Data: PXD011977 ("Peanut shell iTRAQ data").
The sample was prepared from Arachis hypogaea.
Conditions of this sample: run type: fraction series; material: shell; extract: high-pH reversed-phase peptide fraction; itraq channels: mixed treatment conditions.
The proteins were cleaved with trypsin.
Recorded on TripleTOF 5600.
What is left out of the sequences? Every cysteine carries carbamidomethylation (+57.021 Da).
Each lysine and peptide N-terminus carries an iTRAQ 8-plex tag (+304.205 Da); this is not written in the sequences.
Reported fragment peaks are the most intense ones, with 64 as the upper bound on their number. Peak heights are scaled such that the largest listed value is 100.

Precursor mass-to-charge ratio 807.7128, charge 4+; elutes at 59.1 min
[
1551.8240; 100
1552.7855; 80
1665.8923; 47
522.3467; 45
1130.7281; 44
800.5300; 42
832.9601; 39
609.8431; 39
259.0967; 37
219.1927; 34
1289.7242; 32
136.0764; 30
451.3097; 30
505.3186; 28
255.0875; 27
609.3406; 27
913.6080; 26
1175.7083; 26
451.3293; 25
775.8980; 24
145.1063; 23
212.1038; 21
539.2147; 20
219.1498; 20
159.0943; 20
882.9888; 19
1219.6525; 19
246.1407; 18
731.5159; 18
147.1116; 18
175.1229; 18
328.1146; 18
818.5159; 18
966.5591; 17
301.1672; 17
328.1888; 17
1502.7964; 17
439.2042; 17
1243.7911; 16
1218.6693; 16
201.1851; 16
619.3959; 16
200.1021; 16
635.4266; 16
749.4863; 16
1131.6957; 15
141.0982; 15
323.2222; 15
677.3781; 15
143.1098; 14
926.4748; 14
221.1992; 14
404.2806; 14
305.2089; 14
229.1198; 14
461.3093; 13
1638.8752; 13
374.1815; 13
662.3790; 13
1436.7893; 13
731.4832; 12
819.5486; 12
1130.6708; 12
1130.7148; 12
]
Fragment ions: y1+ = 451.3097, y2+ = 522.3467, y4+ = 749.4863, y8+ = 1175.7083, y11+ = 1502.7964, b4+ = 731.4832, b5+ = 818.5159, b8+ = 1130.7148, b9+ = 1243.7911, b5-H2O+ = 800.5300, b6-H2O+ = 913.6080
Ranking: {"TVLLSIQALLSAPNPDDPLSENIAK": "90%"}
Modifications: only the fixed ones
Bonds covered: 9 of 24
Neutral mass: 3226.822 Da
Residues the ladder does not order: T1-L4, I6-A8, L10-N14, P15-D17, P18-E21, N22-I23